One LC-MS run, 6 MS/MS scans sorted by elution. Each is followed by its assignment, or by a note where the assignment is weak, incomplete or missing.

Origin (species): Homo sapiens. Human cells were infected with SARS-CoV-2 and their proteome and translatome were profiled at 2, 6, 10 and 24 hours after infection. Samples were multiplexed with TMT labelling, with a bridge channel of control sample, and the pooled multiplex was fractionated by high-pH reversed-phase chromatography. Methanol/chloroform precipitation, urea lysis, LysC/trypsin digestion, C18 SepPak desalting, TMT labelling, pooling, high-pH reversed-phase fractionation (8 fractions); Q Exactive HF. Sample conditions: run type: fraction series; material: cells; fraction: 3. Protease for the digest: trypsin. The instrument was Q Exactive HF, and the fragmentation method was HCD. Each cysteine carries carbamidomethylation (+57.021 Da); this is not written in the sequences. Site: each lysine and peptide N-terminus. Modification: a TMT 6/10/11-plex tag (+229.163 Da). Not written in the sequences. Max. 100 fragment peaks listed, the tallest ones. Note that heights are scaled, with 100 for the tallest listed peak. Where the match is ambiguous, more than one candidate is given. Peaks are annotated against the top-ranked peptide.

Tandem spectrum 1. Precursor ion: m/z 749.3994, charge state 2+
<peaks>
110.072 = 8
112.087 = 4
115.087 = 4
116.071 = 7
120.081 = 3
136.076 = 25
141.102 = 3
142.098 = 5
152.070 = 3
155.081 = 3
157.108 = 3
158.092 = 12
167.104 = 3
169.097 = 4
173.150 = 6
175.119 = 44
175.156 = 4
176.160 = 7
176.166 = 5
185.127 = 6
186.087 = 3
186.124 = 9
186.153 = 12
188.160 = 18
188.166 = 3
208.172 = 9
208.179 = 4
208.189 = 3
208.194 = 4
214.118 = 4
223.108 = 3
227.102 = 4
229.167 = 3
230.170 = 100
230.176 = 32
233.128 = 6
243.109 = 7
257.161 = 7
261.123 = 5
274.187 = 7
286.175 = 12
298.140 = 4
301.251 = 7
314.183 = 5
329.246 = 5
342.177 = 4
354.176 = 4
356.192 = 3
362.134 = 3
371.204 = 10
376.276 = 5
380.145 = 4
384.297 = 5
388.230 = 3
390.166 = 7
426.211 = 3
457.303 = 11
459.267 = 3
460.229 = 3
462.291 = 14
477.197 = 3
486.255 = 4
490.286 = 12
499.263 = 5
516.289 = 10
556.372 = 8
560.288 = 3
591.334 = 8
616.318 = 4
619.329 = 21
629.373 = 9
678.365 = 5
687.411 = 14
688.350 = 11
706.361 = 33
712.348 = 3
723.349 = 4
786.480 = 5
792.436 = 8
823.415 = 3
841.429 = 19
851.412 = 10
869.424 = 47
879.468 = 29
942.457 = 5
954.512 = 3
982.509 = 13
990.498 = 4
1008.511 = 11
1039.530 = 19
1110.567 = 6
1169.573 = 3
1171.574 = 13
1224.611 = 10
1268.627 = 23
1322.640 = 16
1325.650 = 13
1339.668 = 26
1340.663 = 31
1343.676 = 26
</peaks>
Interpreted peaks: 175.119 [y1], 274.187 [y2], 388.230 [y3], 459.267 [y4], 516.289 [y5], 629.373 [y6], 792.436 [y7], 879.468 [y8], 1008.511 [y9], 1171.574 [y10], 490.286 [b2], 619.329 [b3], 706.361 [b4], 869.424 [b5], 982.509 [b6], 1039.530 [b7], 1110.567 [b8], 1224.611 [b9], 157.108 [y1-H2O], 158.092 [y1-NH3], 257.161 [y2-NH3], 371.204 [y3-NH3], 499.263 [y5-NH3], 990.498 [y9-H2O], 688.350 [b4-H2O], 851.412 [b5-H2O], 462.291 [a2], 591.334 [a3], 678.365 [a4], 841.429 [a5], 954.512 [a6], 243.109 [internal-GAN], 342.177 [internal-GANV], 356.192 [internal-IGAN], 362.134 [internal-YES-H2O], 380.145 [internal-YES], 112.087 [imm. R-NH3], 136.076 [imm. Y], 230.170 [tag ion]
Match: PYESYIGANVR
Match probability: 99%

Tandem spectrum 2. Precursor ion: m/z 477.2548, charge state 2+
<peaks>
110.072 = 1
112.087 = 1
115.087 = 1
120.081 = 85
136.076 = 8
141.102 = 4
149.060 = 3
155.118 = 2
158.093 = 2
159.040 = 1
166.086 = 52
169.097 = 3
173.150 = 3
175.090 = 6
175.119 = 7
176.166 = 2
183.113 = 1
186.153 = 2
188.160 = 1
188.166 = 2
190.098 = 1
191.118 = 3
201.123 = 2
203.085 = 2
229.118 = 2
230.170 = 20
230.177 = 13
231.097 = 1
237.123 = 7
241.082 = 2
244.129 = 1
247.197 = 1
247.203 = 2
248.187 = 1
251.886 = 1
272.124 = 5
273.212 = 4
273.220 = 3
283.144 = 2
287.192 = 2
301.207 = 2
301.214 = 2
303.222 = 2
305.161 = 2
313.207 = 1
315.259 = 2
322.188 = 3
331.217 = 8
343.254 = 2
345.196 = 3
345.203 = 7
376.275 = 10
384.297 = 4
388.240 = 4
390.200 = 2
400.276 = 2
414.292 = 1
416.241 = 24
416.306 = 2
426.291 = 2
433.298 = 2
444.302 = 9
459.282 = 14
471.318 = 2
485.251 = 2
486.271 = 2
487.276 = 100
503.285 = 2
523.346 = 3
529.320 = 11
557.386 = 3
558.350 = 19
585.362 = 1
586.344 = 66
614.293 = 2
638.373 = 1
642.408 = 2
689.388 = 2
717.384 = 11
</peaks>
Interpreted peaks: 166.086 [y1], 237.123 [y2], 345.196 [b1], 416.241 [b2], 487.276 [b3], 586.344 [b4], 717.384 [b5], 388.240 [a2], 459.282 [a3], 558.350 [a4], 689.388 [a5], 175.090 [internal-MA-CO], 203.085 [internal-MA], 120.081 [imm. F], 230.170 [tag ion]
Match: DAAVMAF
Match probability: 90%

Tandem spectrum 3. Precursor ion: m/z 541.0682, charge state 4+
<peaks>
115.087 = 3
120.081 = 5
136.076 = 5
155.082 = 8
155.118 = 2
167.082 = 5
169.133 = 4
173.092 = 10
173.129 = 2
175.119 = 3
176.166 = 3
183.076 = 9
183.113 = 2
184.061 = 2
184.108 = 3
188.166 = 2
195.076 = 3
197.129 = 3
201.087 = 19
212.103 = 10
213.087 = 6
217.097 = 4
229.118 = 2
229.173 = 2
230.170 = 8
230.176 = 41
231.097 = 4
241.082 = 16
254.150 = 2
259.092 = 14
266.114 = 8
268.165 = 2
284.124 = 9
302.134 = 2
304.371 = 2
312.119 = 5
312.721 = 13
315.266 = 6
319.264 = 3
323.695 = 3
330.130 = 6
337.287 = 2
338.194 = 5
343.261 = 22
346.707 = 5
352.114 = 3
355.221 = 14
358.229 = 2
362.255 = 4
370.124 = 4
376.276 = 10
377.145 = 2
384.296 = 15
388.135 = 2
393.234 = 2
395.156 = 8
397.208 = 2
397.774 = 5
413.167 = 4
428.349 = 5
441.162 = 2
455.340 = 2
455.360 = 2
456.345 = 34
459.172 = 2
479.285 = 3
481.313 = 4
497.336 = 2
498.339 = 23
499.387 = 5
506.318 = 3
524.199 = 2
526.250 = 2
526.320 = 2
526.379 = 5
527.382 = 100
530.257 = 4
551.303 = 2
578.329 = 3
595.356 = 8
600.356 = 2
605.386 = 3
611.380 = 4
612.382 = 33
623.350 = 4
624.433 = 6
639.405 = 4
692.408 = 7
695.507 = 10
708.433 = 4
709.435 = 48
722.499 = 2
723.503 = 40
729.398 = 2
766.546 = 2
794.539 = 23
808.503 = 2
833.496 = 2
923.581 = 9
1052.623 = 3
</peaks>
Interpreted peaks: none
Match: unidentified

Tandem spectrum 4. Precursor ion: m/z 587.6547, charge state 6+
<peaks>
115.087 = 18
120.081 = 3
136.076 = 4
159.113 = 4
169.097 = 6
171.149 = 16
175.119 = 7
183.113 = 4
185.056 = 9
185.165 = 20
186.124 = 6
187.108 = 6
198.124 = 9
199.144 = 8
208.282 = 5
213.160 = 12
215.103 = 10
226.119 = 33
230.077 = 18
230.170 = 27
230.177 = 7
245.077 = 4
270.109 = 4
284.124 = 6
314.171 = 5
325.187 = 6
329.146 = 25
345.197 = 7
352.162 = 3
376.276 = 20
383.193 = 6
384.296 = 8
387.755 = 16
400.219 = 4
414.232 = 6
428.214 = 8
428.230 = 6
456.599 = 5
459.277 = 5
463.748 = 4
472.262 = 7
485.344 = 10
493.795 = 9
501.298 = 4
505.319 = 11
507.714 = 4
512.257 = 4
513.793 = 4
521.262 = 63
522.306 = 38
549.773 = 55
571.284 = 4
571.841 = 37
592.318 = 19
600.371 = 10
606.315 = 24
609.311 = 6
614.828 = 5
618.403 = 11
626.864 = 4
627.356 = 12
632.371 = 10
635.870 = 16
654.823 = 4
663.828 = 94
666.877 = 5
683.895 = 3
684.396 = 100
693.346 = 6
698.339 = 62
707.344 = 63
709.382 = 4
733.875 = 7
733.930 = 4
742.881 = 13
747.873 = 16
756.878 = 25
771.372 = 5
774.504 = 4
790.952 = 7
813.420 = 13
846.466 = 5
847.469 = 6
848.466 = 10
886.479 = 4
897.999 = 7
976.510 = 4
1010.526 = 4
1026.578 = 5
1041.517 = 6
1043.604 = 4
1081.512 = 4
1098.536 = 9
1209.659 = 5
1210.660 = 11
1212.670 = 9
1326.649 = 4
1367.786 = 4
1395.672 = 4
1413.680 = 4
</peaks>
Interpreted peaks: 376.276 [y1], 505.319 [y2], 618.403 [y3], 774.504 [y4], 387.755 [y4++], 493.795 [y6++], 1043.604 [y7], 522.306 [y7++], 571.841 [y8++], 635.870 [y9++], 1367.786 [y10], 684.396 [y10++], 456.599 [y10+++], 733.930 [y11++], 790.952 [y12++], 848.466 [y13++], 897.999 [y14++], 345.197 [b1], 501.298 [b2], 428.230 [b5++], 463.748 [b6++], 1041.517 [b7], 521.262 [b7++], 1098.536 [b8], 549.773 [b8++], 606.315 [b9++], 1326.649 [b10], 663.828 [b10++], 1413.680 [b11], 707.344 [b11++], 756.878 [b12++], 813.420 [b13++], 1026.578 [y7-NH3], 513.793 [y7-NH3++], 626.864 [y9-H2O++], 627.356 [y9-NH3++], 709.382 [b4-NH3], 512.257 [b7-H2O++], 1081.512 [b8-NH3], 654.823 [b10-H2O++], 1395.672 [b11-H2O], 698.339 [b11-H2O++], 747.873 [b12-H2O++], 159.113 [internal-SV-CO], 169.097 [internal-SV-H2O], 171.149 [internal-VV-CO], 185.165 [internal-VI-CO], 187.108 [internal-SV], 198.124 [internal-PQ-CO], 199.144 [internal-VV], 213.160 [internal-VI], 215.103 [internal-VD], 226.119 [internal-PQ], 230.077 [internal-DN], 270.109 [internal-GPD], 314.171 [internal-VVD], 325.187 [internal-VPQ], 329.146 [internal-QEA], 428.214 [internal-VVDN], 230.170 [tag ion]
Match: DRPQEADGIDSVIVVDNVPQVGPDRLEK via the M+2 peak
Match probability: 99%

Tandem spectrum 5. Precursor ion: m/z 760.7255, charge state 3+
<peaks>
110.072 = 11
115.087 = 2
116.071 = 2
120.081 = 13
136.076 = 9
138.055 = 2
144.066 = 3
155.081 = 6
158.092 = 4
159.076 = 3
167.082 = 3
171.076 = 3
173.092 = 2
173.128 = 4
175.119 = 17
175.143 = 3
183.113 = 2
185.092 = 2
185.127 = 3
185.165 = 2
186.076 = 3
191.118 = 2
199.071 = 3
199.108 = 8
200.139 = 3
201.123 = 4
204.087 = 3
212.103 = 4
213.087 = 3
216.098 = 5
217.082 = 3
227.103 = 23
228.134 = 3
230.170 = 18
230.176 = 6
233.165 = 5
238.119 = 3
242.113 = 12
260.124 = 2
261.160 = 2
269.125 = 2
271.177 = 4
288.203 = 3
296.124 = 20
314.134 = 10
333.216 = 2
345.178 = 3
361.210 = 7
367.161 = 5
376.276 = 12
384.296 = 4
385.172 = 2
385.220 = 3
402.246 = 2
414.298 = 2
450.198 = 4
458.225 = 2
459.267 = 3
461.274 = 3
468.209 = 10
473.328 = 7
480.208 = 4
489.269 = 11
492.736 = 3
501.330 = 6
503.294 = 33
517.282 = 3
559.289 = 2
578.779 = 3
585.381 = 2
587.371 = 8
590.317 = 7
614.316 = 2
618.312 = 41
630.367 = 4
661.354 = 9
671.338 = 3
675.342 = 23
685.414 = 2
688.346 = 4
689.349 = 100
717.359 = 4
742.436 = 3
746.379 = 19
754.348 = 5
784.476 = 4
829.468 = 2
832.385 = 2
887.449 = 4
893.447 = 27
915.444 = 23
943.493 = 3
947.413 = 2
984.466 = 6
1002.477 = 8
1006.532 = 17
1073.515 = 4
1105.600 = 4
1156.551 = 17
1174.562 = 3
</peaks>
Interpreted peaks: 175.119 [y1], 288.203 [y2], 402.246 [y3], 503.294 [y4], 675.342 [y6], 746.379 [y7], 893.447 [y8], 1006.532 [y9], 1105.600 [y10], 361.210 [b1], 489.269 [b2], 618.312 [b3], 689.349 [b4], 915.444 [b6], 1002.477 [b7], 1073.515 [b8], 1174.562 [b9], 158.092 [y1-NH3], 271.177 [y2-NH3], 385.220 [y3-NH3], 671.338 [b4-H2O], 984.466 [b7-H2O], 1156.551 [b9-H2O], 333.216 [a1], 461.274 [a2], 590.317 [a3], 661.354 [a4], 887.449 [a6], 155.081 [internal-AT-H2O], 159.076 [internal-SA], 173.092 [internal-AT], 173.128 [internal-TV-CO], 183.113 [internal-TV-H2O], 199.071 [internal-ES-H2O], 199.108 [internal-PE-CO], 200.139 [internal-NL-CO], 201.123 [internal-TV], 216.098 [internal-TN], 217.082 [internal-ES], 227.103 [internal-PE], 228.134 [internal-NL], 233.165 [internal-IF-CO], 242.113 [internal-SAT-H2O], 260.124 [internal-SAT], 261.160 [internal-IF], 296.124 [internal-PES-H2O], 314.134 [internal-PES], 385.172 [internal-APES], 120.081 [imm. F], 230.170 [tag ion]
Match: MQEAPESATVIFAGDTNLR via the M+1 peak
Match probability: 99%

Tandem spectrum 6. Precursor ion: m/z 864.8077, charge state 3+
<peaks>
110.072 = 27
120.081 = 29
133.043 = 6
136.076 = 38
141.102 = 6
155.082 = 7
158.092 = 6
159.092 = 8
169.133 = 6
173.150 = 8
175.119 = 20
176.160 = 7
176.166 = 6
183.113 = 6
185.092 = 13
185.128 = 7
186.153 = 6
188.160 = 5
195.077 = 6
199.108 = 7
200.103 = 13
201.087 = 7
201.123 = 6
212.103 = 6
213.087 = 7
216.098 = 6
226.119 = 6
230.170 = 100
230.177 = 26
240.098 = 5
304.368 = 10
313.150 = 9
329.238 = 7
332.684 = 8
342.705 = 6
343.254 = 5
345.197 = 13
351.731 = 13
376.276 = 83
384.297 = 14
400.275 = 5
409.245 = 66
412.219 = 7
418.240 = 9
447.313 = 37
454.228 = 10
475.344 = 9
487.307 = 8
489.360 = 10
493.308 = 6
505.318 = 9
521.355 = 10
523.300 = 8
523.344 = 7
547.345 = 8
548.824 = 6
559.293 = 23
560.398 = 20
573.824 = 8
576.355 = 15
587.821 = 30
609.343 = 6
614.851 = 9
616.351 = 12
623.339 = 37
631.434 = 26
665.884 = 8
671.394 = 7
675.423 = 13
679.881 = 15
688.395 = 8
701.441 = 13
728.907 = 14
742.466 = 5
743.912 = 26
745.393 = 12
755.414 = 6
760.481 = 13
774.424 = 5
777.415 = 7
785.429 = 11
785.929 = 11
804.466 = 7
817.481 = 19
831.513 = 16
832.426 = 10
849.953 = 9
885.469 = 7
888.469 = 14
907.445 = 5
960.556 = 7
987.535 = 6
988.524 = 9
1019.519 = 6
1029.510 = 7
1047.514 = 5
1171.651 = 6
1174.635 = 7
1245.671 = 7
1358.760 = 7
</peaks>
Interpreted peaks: 376.276 [y1], 505.318 [y2], 576.355 [y3], 675.423 [y4], 804.466 [y5], 888.469 [y14++], 351.731 [b2++], 817.481 [b3], 409.245 [b3++], 614.851 [b7++], 671.394 [b8++], 728.907 [b9++], 785.929 [b10++], 487.307 [y2-H2O], 548.824 [b6-H2O++], 777.415 [b10-NH3++], 412.219 [internal-PVTN], 120.081 [imm. F], 230.170 [tag ion]
Match: KDDPVTNLN[Deamidated]NAFEVAEK
Match probability: 95%